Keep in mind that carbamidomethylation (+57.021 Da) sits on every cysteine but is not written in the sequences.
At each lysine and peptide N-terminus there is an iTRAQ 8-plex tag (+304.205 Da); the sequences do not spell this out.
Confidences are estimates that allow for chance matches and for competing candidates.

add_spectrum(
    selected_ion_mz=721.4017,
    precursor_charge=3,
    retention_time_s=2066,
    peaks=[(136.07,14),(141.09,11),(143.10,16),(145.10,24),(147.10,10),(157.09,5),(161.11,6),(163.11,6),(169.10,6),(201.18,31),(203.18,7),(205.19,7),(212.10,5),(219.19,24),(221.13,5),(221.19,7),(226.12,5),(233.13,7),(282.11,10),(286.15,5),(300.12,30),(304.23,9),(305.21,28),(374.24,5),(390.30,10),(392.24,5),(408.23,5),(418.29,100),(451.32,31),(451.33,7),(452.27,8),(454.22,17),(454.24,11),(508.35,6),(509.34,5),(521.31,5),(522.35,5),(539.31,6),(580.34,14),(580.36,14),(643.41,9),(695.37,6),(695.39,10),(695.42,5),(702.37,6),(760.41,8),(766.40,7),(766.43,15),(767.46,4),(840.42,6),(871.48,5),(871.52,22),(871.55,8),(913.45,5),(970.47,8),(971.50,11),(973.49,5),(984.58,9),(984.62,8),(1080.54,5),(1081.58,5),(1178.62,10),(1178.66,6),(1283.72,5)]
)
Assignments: 451.32 [y1], 580.36 [y2], 695.39 [y3], 766.43 [y4], 1081.58 [y7], 1178.62 [y8], 760.41 [y11(2+)], 418.29 [b1], 643.41 [b4], 871.52 [b6], 984.62 [b7], 1283.72 [b10], 695.37 [y10-NH3(2+)], 390.30 [a1], 282.11 [int PSD-H2O], 300.12 [int PSD], 305.21 [cleaved tag]
Leading candidate: IPAGLDLPSDIADEK [99%]
Modified residues: only the fixed ones | Elemental formula: C82[13C]14H160N22[15N]2O31 | Precursor mass error: -12.0 ppm | Cleavages seen: 10 of 14 | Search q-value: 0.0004 | Precursor neutral mass: 2161.183 Da | Residues whose order the peaks leave open: P2-G4, L5-D6, S9-D10

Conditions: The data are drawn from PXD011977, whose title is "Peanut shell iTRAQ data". Sampled organism(s): Arachis hypogaea. The sample: run type: fraction series; material: shell; extract: high-pH reversed-phase peptide fraction; itraq channels: mixed treatment conditions. Enzyme: trypsin. The mass spectrometer was TripleTOF 5600.